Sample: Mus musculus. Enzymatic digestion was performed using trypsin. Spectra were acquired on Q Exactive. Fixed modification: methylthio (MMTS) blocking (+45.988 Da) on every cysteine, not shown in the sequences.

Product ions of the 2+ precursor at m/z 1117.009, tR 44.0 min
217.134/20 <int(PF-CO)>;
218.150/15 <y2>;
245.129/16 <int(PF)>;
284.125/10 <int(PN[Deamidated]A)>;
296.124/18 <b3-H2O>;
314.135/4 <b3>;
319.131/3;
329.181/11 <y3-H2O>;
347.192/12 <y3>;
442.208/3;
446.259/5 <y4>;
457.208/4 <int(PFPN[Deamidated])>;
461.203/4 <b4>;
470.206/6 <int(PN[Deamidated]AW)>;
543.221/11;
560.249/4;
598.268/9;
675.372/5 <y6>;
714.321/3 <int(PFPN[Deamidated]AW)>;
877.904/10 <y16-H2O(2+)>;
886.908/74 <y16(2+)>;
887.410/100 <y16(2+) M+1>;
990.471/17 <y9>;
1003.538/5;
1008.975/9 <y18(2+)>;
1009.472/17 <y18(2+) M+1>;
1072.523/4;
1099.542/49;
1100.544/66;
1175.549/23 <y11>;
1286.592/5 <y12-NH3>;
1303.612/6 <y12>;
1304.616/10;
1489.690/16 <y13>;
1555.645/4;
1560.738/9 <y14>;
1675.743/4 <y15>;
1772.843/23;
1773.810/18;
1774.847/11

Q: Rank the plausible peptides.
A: DTPFPN[Deamidated]AWQGQGEETQVEAK - secure

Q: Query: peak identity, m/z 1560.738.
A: The peak at m/z 1560.738 is assigned to y14, which represents the last 14 residues (AWQGQGEETQVEAK), charge 1+.